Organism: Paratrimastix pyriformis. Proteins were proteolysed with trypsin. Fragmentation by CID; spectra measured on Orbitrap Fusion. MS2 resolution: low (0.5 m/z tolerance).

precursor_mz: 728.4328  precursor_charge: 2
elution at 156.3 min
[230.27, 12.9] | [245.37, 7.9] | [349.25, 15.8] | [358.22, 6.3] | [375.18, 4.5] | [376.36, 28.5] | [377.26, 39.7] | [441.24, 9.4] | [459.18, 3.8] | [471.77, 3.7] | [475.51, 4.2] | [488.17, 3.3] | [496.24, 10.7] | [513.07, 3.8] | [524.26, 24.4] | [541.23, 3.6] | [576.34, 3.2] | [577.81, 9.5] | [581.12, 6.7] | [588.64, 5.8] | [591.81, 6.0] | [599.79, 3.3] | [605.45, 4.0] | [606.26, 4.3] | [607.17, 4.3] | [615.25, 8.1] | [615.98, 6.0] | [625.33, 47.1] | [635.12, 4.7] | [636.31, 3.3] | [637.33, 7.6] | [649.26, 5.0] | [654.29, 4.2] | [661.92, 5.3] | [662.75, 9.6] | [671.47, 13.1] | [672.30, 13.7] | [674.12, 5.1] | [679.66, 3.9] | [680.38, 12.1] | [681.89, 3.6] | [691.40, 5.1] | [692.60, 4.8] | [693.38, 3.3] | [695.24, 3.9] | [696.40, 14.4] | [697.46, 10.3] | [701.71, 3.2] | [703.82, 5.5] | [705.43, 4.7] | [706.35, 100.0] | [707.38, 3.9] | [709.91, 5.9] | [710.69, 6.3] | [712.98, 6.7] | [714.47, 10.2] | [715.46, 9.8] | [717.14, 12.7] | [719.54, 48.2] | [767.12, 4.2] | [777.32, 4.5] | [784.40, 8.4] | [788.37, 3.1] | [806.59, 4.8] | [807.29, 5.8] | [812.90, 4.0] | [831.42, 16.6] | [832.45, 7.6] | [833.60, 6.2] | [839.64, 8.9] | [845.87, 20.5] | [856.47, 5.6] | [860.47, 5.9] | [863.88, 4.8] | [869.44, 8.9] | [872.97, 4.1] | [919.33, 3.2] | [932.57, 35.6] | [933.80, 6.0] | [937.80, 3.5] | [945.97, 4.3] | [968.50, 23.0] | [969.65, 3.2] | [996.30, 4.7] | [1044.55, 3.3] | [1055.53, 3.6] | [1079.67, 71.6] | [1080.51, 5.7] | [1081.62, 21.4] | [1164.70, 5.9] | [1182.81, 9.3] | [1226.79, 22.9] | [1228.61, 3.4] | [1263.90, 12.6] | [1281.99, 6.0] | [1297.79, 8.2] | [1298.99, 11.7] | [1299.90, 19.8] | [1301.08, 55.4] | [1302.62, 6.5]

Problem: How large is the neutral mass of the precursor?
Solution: The calculation (m/z − 1.00728) × 2 returns 1454.851 Da.

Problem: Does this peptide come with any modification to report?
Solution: Yes. The peptide carries the following: a TMT 6/10/11-plex tag on the N-terminus.

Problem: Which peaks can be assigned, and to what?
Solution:
y3: 375.18
y7: 831.42
y8: 932.57
y9: 1079.67
b1: 377.26
b2: 524.26
b3: 625.33
b6: 968.50
b7: 1081.62
b8: 1182.81
y6-H2O: 714.47
b4-H2O: 706.35
b8-H2O: 1164.70
a1: 349.25
a2: 496.24
a4: 696.40
p-H2O++: 719.54
b4-H2O isotope: 707.38
y7 isotope: 832.45
b6 isotope: 969.65
y9 isotope: 1080.51

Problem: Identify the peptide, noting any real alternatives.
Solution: (tmt)-FFTVPFLTVR, confident, 99%

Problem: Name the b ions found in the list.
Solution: b1, b2, b3, b6, b7 and b8.

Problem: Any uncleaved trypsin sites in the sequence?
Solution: Count: 0.